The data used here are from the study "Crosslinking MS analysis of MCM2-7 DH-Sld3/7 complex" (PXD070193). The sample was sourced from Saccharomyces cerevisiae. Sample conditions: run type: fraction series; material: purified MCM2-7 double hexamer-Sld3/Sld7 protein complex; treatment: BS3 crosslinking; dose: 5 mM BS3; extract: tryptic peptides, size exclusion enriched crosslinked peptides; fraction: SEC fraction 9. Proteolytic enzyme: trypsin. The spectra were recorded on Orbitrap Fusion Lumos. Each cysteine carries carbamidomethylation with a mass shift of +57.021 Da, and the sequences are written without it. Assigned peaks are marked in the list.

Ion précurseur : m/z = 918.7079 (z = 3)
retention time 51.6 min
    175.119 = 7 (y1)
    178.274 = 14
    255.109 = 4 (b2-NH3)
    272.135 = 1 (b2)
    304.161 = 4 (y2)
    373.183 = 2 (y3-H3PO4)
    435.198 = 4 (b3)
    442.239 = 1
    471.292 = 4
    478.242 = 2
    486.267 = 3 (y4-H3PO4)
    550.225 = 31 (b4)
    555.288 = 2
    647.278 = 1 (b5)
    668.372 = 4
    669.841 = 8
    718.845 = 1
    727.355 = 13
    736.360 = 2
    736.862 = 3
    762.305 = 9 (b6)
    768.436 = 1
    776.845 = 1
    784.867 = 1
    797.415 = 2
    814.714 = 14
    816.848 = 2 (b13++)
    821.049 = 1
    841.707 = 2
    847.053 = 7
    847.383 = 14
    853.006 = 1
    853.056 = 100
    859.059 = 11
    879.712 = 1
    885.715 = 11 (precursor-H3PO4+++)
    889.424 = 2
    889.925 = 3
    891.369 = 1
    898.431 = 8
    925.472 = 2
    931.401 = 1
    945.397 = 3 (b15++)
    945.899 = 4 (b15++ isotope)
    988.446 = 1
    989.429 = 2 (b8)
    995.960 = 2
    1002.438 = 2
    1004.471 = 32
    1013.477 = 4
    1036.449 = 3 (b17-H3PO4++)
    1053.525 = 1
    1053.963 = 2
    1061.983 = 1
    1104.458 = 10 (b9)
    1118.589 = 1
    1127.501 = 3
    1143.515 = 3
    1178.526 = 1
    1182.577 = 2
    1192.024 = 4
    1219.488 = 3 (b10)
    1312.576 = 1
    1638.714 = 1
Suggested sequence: DRYDPDQVDDREQQELS(ph)LS(ph)ER with an M+1 precursor
ID confidence: firm
Could also be: none found
Modified residues: phosphorylation on S17 and phosphorylation on S19
Chemical formula: C105H167N33O50P2
Calculated monoisotopic mass: 2752.1015 Da
Protein match: DNA replication licensing factor MCM2 (MCM2, P29469)
Residues: 89-109
Species: Saccharomyces cerevisiae